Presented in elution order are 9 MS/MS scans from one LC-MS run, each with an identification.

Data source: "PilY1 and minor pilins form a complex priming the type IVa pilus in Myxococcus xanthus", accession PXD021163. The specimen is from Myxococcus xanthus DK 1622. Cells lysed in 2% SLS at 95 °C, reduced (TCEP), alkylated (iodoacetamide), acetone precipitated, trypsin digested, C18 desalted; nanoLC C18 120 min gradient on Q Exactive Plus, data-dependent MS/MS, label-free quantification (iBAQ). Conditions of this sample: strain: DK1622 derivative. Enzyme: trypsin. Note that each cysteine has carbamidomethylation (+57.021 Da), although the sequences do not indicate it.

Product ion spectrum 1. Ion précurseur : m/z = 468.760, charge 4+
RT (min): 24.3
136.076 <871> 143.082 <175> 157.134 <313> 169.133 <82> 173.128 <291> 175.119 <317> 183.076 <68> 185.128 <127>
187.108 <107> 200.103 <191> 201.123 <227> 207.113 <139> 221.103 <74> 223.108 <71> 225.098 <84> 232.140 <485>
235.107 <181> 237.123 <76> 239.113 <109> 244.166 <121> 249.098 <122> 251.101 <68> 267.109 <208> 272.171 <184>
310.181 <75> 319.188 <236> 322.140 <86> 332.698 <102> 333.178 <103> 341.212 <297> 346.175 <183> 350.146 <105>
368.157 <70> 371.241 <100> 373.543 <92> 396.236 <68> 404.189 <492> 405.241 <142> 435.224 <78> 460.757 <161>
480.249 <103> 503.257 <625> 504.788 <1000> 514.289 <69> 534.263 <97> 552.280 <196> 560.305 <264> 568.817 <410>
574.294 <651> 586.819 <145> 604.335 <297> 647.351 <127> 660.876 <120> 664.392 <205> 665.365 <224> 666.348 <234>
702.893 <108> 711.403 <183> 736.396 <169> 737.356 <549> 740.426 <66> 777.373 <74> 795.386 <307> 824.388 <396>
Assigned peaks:
157.134,a2
175.119,y1
185.128,b2
332.698,y6-NH3^2
341.212,y6^2
350.146,internal EHT-H2O
368.157,internal EHT
371.241,y3
405.241,y7^2
460.757,y8-NH3^2
504.788,y9^2
534.263,b5-H2O
552.280,b5
560.305,y10-NH3^2
568.817,y10^2
604.335,y11^2
647.351,b6-H2O
660.876,y12^2
664.392,y6-NH3
665.365,b6
702.893,y13-NH3^2
711.403,y13^2
736.396,b7
Top candidate: ALEHTLAQAQQPGRPVR
Probability: 0.99
Source protein: Thioesterase-like protein (MXAN_0761, Q1DE96)
Location: 45-61
Stretches of unproven order: A1-L2, E3-H4, A9-Q10, P12-R14, P15-V16
Probably co-isolated: LSYAVGDGR [z=2] - b2 201.123, y2 232.140, y4 404.189, b4 435.224, y5 503.257, y6 574.294, y7 737.356, y8 824.388

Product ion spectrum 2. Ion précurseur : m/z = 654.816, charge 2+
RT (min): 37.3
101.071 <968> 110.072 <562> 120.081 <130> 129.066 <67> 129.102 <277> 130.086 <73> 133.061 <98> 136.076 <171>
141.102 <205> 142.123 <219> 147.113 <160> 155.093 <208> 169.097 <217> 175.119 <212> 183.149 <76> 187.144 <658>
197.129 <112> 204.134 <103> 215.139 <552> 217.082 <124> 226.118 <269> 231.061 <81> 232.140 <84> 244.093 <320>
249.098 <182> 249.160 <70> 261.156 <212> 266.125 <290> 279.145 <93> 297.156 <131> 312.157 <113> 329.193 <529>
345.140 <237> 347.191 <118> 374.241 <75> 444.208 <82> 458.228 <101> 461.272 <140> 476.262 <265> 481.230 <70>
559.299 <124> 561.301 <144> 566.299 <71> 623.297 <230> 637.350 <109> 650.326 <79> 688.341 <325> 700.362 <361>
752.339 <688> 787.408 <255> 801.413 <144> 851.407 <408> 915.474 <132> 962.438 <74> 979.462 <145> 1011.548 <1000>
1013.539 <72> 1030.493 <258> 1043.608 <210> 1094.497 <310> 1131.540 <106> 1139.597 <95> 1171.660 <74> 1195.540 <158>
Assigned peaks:
101.071,imm Q
120.081,imm F
175.119,y1
187.144,a2
197.129,b2-H2O
215.139,b2
232.140,y2
329.193,y3
345.140,internal TDQ
444.208,internal TDQV
458.228,b4
476.262,y4
481.230,y8-H2O^2
559.299,y5-CH4SO
623.297,y5
688.341,y6-CH4SO
752.339,y6
787.408,y7-CH4SO
851.407,y7
915.474,y8-CH4SO
979.462,y8
1030.493,y9-CH4SO
1094.497,y9
1131.540,y10-CH4SO
1195.540,y10
Top candidate: ITDQVEM[Oxidation]FPGR
Probability: 0.99
Source protein: Carboxyl transferase domain protein (MXAN_3759, Q1D5Y2)
Location: 129-139
Stretches of unproven order: none

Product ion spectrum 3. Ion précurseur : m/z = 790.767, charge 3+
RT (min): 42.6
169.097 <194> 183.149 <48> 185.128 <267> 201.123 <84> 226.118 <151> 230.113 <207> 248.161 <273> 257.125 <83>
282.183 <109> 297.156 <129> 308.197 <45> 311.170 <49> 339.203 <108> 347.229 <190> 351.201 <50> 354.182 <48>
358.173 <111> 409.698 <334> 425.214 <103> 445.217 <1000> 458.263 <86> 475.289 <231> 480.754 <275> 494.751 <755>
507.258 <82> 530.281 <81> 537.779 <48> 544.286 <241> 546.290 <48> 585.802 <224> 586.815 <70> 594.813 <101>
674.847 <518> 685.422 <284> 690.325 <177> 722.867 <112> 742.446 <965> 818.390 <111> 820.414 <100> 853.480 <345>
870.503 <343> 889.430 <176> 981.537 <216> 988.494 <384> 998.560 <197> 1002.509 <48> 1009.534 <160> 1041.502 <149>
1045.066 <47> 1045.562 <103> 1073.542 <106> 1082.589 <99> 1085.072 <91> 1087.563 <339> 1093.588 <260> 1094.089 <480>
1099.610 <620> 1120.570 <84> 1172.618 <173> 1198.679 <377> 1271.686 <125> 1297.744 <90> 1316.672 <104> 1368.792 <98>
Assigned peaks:
169.097,internal PA
185.128,b2
201.123,internal VT
226.118,internal PAG
230.113,internal TQ
248.161,y2
257.125,internal QQ
282.183,b3
297.156,internal PAGA
339.203,internal PIQ
347.229,y3
358.173,internal TQQ
425.214,internal PAGAQ
458.263,y4-NH3
475.289,y4
586.815,b13^2
685.422,y6
742.446,y7
853.480,y8-NH3
870.503,y8
981.537,y9-NH3
998.560,y9
1002.509,b11
1009.534,y20^2
1045.066,y21^2
1045.562,y21^2 M+1
1073.542,b12
1082.589,y10-NH3
1085.072,y22-NH3^2
1093.588,y22^2
1094.089,y22^2 M+1
1099.610,y10
1172.618,b13
1198.679,y11
1271.686,b14
1297.744,y12
1368.792,y13
Top candidate: ALPAGAQAGHQAVVTQQGPIQVTK
Probability: 0.99
Source protein: NADH-quinone oxidoreductase subunit I (nuoI, Q1D8T0)
Location: 228-251
Stretches of unproven order: A1-L2, G5-Q11, P19-I20, T23-K24

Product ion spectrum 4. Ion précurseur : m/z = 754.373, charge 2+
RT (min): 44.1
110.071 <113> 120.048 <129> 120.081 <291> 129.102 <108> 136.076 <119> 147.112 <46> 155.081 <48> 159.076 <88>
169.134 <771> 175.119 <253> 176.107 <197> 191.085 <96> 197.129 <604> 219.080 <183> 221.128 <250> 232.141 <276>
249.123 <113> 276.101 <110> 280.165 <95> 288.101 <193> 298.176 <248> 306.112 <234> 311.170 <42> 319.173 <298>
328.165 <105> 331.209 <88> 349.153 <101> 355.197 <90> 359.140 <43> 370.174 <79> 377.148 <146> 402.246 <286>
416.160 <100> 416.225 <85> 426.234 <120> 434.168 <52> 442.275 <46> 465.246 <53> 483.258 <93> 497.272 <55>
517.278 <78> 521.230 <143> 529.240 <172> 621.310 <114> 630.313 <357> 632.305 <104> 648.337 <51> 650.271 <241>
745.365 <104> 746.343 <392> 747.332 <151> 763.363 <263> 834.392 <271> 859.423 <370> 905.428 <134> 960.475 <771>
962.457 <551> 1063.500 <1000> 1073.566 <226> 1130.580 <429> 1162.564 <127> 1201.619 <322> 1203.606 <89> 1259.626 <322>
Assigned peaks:
120.081,imm F
159.076,internal TG
169.134,internal PV-CO
175.119,y1
197.129,internal PV
221.128,a2
249.123,b2
280.165,internal TPV-H2O
298.176,internal TPV
319.173,y3
328.165,b3-H2O
355.197,internal PVTG
426.234,internal PVTGA
497.272,internal PVTGAA
521.230,y5
621.310,y13-H2O^2
630.313,y13^2
650.271,y6
745.365,p-H2O^2
746.343,y7-NH3
763.363,y7
834.392,y8
905.428,y9
962.457,y10
1063.500,y11
1162.564,y12
1259.626,y13
Top candidate: FTPVTGAALESDGSR
Probability: 0.99
Source protein: FHA domain protein (MXAN_1330, Q1DCN6)
Location: 380-394
Stretches of unproven order: F1-T2, S11-D12, G13-S14

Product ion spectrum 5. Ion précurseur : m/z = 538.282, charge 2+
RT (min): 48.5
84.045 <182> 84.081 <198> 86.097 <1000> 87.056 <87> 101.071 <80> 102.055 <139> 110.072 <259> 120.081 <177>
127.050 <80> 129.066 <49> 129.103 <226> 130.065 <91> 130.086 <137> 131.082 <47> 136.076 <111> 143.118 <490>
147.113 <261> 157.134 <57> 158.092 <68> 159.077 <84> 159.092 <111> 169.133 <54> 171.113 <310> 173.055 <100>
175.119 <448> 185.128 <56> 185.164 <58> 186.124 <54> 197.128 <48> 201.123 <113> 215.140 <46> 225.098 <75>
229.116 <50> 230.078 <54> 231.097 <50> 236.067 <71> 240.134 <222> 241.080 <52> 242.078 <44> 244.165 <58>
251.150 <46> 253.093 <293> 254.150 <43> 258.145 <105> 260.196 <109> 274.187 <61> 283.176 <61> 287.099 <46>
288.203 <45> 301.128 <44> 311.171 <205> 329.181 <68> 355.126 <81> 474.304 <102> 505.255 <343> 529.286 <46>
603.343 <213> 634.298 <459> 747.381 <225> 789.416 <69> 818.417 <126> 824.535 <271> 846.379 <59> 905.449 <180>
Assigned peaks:
84.045,imm E-H2O
86.097,imm L/I
101.071,internal GA-CO
102.055,imm E
129.066,internal GA
131.082,internal SA-CO
143.118,a2
157.134,internal AI-CO
158.092,y1-NH3
159.077,internal SA
171.113,b2
175.119,y1
185.128,internal AI
201.123,internal LS
240.134,b3-H2O
258.145,b3
311.171,b4-H2O
329.181,b4
505.255,y5
634.298,y6
747.381,y7
818.417,y8
905.449,y9
Top candidate: GLSAIEGAMAR
Probability: 0.99
Source protein: histidine kinase (cheA4, Q1D8X0)
Location: 96-106
Stretches of unproven order: G1-L2, G7-A10

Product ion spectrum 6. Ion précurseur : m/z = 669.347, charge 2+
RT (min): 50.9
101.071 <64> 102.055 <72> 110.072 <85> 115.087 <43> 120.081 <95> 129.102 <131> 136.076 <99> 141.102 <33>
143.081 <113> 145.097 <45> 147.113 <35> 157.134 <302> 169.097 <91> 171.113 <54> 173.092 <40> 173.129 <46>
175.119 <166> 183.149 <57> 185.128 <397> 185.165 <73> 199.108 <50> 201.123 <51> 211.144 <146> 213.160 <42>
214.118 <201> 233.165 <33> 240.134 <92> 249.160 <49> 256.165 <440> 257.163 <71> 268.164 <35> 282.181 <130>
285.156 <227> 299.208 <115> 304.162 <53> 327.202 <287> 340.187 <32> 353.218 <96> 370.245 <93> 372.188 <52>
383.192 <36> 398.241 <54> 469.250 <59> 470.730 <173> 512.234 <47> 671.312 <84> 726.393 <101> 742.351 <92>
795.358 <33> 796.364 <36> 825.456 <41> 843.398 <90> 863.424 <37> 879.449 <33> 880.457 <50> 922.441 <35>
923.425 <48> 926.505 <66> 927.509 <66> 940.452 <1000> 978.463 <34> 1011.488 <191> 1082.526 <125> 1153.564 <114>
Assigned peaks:
102.055,imm E
115.087,internal AA-CO
120.081,imm F
136.076,imm Y
141.102,internal AP-CO
143.081,internal AA
145.097,internal TA-CO
157.134,a2
169.097,internal AP
171.113,internal PT-CO
173.092,internal TA
175.119,y1
185.128,b2
199.108,internal PT
214.118,internal AAA
240.134,internal AAP
256.165,b3
299.208,a4
304.162,y2
327.202,b4
370.245,a5
398.241,b5
470.730,y8^2
671.312,y5
742.351,y6
843.398,y7
922.441,y8-H2O
923.425,y8-NH3
940.452,y8
1011.488,y9
1082.526,y10
1153.564,y11
Top candidate: ALAAAPTAGYFER
Probability: 0.99
Source protein: Tetratricopeptide repeat protein (MXAN_6747, Q1CXK9)
Location: 94-106
Stretches of unproven order: A1-L2, G9-F11
Probably co-isolated: EKNPLEPAVVTVGSIHGGAK [z=3] - y1 147.113, b3 372.188, y5 469.250, y8 726.393, y9 825.456, y10 926.505

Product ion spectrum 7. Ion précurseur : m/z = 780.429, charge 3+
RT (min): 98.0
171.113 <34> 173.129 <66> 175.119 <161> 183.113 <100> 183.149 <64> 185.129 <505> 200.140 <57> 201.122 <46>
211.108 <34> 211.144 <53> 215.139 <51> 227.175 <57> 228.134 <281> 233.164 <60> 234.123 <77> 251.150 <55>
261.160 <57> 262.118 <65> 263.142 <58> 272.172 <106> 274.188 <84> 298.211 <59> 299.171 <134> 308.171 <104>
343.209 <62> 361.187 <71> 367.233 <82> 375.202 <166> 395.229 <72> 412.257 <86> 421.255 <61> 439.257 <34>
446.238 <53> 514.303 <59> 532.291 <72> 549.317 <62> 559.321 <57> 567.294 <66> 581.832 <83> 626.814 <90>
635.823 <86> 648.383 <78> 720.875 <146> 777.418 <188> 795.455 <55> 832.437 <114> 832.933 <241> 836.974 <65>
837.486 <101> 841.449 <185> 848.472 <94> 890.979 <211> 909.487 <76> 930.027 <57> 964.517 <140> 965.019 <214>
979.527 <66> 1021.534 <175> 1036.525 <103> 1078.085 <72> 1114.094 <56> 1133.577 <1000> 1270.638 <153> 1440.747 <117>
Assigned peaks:
171.113,internal LG
175.119,y1
185.129,b2
200.140,internal LN-CO
228.134,internal LN
234.123,internal NF-CO
251.150,internal LH
262.118,internal NF
272.172,y2
298.211,b3
299.171,internal ALN
308.171,internal GLH
343.209,y3
361.187,internal NFV
375.202,internal LNF
395.229,b4-NH3
412.257,b4
421.255,internal LGLH
446.238,internal ALNF
559.321,b5
567.294,y11^2
626.814,y12-H2O^2
635.823,y12^2
720.875,y14^2
777.418,y15^2
832.437,y16-H2O^2
832.933,y16-NH3^2
841.449,y16^2
848.472,y8
890.979,y17^2
964.517,y18^2
965.019,y18^2 M+1
1021.534,y19^2
1036.525,y10
1078.085,y20^2
1133.577,y11
1270.638,y12
1440.747,y14
Top candidate: LALNFVQLGLHPGMGATYLAPR
Probability: 0.99
Source protein: Enoyl-CoA hydratase/isomerase family protein (MXAN_6608, Q1CXZ7)
Location: 134-155
Stretches of unproven order: L1-A2, G9-L10, G13-M14, G15-L19

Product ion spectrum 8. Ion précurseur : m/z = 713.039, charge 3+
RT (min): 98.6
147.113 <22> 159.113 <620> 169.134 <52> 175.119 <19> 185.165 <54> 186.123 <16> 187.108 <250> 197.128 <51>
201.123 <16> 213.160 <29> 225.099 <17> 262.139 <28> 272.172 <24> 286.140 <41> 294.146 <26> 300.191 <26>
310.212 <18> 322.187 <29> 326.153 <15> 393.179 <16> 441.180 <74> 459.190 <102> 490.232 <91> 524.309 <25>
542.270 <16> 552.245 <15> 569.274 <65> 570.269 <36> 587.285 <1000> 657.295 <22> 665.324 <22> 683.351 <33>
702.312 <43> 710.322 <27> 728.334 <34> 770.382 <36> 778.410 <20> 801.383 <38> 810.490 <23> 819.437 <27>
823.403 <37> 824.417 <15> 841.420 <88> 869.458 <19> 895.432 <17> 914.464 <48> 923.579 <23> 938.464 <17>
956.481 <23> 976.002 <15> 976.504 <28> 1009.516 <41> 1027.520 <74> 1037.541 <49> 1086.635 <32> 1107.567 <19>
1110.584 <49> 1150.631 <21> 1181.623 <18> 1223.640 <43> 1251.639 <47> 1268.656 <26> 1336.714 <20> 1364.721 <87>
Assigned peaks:
147.113,y1
159.113,a2
169.134,internal PV-CO
185.165,internal VL-CO
187.108,b2
197.128,internal PV
213.160,internal VL
225.099,internal HS
262.139,y2
286.140,internal LGD
294.146,y5^2
300.191,b3
310.212,internal PVL
326.153,internal PPM
393.179,y3
441.180,internal DPPM
490.232,y4
524.309,internal PVLVD
569.274,y5-H2O
587.285,y5
702.312,y6
801.383,y7
869.458,b8
914.464,y8
938.464,b9-H2O
956.481,b9
976.002,y18^2
976.504,y18^2 M+1
1009.516,b10-H2O
1027.520,b10
1110.584,y10
1181.623,y11
1223.640,b12
1251.639,y12-NH3
1268.656,y12
1336.714,b13
Top candidate: SVLGDIFHSAPVLVDPPMDK
Probability: 0.99
Source protein: Uncharacterized protein (MXAN_1365, Q1DCK1)
Location: 714-733
Stretches of unproven order: S1-V2, G4-H8, P11-V12

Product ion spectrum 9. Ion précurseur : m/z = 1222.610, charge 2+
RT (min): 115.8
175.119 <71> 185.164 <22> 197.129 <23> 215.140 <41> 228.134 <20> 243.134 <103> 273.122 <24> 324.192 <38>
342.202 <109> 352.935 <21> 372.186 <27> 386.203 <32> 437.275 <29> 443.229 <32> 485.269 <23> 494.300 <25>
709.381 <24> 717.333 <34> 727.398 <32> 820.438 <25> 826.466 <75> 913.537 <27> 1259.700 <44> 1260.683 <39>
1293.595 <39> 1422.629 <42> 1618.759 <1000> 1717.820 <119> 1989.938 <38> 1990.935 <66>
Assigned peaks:
175.119,y1
197.129,internal VP
215.140,a2
228.134,internal QV
243.134,b2
324.192,b3-H2O
342.202,b3
372.186,internal GSQV
386.203,internal LGSQ
437.275,b4-H2O
494.300,b5-H2O
709.381,b7-H2O
717.333,y5
727.398,b7
826.466,b8
1293.595,y11
1422.629,y12
1618.759,y14
1717.820,y15
1989.938,y18
1990.935,y18 M+1
Top candidate: ELVLGSQVPVEAGETAFYFMTR
Probability: 0.90
Source protein: DUF2058 family protein (MXAN_1417, Q1DCE9)
Location: 141-162
Stretches of unproven order: E1-L2, G5-Q7, P9-V10, A12-F17, Y18-T21